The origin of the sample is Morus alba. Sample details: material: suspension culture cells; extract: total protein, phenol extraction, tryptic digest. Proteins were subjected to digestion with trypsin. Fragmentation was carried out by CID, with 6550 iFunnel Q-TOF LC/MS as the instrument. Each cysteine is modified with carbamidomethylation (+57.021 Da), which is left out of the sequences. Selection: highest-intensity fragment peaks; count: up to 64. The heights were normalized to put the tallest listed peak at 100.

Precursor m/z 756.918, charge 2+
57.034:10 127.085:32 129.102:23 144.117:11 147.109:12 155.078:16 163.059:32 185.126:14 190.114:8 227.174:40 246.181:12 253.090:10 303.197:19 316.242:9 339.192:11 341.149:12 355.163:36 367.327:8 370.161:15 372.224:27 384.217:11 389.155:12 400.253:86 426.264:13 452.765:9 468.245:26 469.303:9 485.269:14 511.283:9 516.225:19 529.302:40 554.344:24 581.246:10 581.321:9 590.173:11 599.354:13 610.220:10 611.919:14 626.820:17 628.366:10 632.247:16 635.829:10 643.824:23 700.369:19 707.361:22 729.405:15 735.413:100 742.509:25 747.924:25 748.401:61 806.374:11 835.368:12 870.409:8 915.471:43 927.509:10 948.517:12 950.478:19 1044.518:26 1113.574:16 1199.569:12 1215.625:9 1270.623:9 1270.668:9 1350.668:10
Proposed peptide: LLAK(carb)EGETVEPGVK
Probability correct: 90%
Close rivals: none close
Modifications: carbamylation on K4
Elemental formula: C66H113N17O23
Calculated monoisotopic mass: 1511.8195 Da
Share of listed intensity explained: 42%
Bond coverage: 12 of 13
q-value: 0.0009
Precursor neutral mass: 1511.821 Da
Order not shown by the fragments: G6-E7
Fragment assignments:
57.034 10 ?
127.085 32 ?
129.102 23 y_1-H2O
144.117 11 ?
147.109 12 y_1
155.078 16 ?
163.059 32 ?
185.126 14 ?
190.114 8 ?
227.174 40 b_2
246.181 12 y_2
253.090 10 ?
303.197 19 y_3
316.242 9 ?
339.192 11 ?
341.149 12 ?
355.163 36 ?
367.327 8 ?
370.161 15 ?
372.224 27 ?
384.217 11 ?
389.155 12 ?
400.253 86 y_4
426.264 13 ?
452.765 9 ?
468.245 26 ?
469.303 9 b_4
485.269 14 LAK(carb)E internal
511.283 9 y_5-H2O
516.225 19 ?
529.302 40 y_5
554.344 24 ?
581.246 10 ?
581.321 9 b_5-NH3
590.173 11 ?
599.354 13 ?
610.220 10 ?
611.919 14 ?
626.820 17 ?
628.366 10 y_6
632.247 16 ?
635.829 10 ?
643.824 23 y_12++
700.369 19 y_13++
707.361 22 ?
729.405 15 y_7
735.413 100 ?
742.509 25 ?
747.924 25 precursor-H2O++
748.401 61 precursor-NH3++
806.374 11 ?
835.368 12 ?
870.409 8 ?
915.471 43 y_9
927.509 10 ?
948.517 12 ?
950.478 19 ?
1044.518 26 y_10
1113.574 16 b_10
1199.569 12 ?
1215.625 9 y_11
1270.623 9 ?
1270.668 9 ?
1350.668 10 ?